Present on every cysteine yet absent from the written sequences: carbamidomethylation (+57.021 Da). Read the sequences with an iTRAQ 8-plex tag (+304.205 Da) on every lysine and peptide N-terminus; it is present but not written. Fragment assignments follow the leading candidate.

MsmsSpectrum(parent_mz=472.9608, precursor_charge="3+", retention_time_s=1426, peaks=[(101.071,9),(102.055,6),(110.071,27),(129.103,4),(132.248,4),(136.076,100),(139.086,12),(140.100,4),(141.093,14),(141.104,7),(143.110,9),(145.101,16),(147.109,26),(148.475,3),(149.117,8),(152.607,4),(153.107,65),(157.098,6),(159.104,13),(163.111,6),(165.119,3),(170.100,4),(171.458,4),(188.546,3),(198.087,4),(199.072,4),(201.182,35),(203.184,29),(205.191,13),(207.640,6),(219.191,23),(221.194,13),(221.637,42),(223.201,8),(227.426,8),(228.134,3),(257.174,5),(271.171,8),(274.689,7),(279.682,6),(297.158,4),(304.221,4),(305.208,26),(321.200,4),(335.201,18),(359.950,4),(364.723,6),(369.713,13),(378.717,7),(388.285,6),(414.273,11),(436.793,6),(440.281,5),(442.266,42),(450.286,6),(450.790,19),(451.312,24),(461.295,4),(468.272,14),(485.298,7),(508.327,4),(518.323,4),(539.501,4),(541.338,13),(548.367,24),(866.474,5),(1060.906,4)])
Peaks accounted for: 451.31 is y1 +K | 548.37 is y2 +P | 274.69 is y2(2+) | 442.27 is b1 +H | 221.64 is b1(2+) | 541.34 is b2 +V | 271.17 is b2(2+) | 335.20 is b3(2+) +Q | 378.72 is b4(2+) +S | 369.71 is b4-18(2+) | 414.27 is a1 | 101.07 is imm Q | 110.07 is imm H | 305.21 is cleaved tag
Peptide: HVQSIPK - probable
Mods: only the fixed ones
Chemical formula: C50[13C]14H109N17[15N]2O16
Calculated monoisotopic mass: 1415.8710 Da
Precursor error: -7.4 ppm
Intensity explained: 32%
Cleavages seen: 6 of 6
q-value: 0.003
Neutral mass: 1415.861 Da
Stretches of unproven order: none

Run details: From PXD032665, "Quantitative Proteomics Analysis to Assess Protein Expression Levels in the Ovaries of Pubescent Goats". The sample was sourced from Capra hircus. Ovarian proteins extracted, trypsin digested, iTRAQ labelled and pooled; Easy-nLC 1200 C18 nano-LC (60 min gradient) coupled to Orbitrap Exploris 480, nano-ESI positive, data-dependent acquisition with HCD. Conditions of this sample: strain: Anhui white goat; material: ovary; itraq mix: prepubertal and pubertal ovaries. Enzymatic digestion was performed using trypsin.